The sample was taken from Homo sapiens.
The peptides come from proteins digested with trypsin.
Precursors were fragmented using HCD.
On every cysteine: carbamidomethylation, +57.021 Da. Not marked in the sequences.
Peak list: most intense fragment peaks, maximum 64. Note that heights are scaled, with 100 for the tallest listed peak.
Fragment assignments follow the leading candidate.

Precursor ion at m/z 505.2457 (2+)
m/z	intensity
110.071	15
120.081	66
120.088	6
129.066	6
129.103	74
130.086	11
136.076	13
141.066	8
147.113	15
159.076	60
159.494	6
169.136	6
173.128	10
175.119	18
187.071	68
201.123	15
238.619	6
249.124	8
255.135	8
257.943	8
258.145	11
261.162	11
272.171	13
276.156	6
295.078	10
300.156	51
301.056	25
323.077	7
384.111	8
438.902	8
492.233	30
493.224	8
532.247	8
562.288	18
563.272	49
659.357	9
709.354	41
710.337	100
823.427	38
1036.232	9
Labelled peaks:
y1 +K	147.113
y2 +E	276.156
y4 +SQ(+0.98)	492.233
y5 +A	563.272
y6 +F	710.337
y7 +L	823.427
b2 +DA	187.071
b3 +L	300.156
y1-H2O	129.103
y1-NH3	130.086
y2-H2O	258.145
a2	159.076
internal-LF	261.162
immonium F	120.081
Candidates:
- DALFASQ(+0.98)EK (almost certain, 99%)
Modifications: deamidation on Q7
Precursor mass error: +0.5 ppm
Cleavages seen: 6 of 8
Source protein: Peroxisomal biogenesis factor 19 (PEX19, P40855)
Location: 61-69
Residues whose order the peaks leave open: D1-A2, S6-Q7